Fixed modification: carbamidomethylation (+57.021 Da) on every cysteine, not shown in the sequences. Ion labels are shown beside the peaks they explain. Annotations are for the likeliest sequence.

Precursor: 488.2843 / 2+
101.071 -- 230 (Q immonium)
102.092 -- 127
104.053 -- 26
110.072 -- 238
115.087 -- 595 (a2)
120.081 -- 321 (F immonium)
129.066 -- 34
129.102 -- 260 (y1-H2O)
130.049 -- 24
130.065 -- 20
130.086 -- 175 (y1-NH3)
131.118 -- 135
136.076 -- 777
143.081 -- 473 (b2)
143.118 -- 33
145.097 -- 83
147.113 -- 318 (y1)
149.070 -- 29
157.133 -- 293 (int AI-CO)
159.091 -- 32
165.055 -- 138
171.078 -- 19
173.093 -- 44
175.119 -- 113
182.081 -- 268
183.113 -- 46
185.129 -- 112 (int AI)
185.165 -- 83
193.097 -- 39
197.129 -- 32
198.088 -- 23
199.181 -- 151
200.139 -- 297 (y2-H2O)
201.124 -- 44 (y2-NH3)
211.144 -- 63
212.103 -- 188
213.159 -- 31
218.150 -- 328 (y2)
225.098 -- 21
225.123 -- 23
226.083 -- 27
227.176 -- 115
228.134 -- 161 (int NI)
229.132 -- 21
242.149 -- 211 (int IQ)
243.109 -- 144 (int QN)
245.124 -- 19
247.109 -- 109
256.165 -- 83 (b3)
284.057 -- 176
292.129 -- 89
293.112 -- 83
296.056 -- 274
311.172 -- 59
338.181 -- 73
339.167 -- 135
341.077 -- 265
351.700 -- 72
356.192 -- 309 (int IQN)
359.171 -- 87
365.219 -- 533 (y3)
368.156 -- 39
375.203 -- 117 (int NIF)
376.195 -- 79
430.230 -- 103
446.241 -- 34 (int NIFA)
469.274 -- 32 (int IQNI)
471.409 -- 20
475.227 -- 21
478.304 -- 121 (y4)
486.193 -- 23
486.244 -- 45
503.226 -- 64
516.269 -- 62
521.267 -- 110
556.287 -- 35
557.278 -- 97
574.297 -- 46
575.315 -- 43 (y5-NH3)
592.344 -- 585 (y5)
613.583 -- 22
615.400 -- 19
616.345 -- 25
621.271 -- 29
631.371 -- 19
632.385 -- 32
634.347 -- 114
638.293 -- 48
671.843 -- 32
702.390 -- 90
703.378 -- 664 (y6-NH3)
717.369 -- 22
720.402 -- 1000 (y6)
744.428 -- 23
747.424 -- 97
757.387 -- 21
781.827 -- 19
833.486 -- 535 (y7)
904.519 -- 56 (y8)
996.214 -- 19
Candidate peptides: {"AAIQNIFAK": "almost certain"}
Bonds covered: 8 of 8
Source protein: Hemoglobin beta embryonic-3 (hbbe3, Q5BLF6)
Location: 10-18
Protein's organism: Danio rerio
Neutral mass: 974.554 Da

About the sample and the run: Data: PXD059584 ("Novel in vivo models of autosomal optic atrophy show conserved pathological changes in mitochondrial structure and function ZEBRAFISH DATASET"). This sample is of Danio rerio origin. Sample details: material: larval heads. The protein sample was treated with trypsin for digestion. The instrument was Q Exactive. Where isotope peaks gave a fragment's charge, it was converted to its singly charged m/z.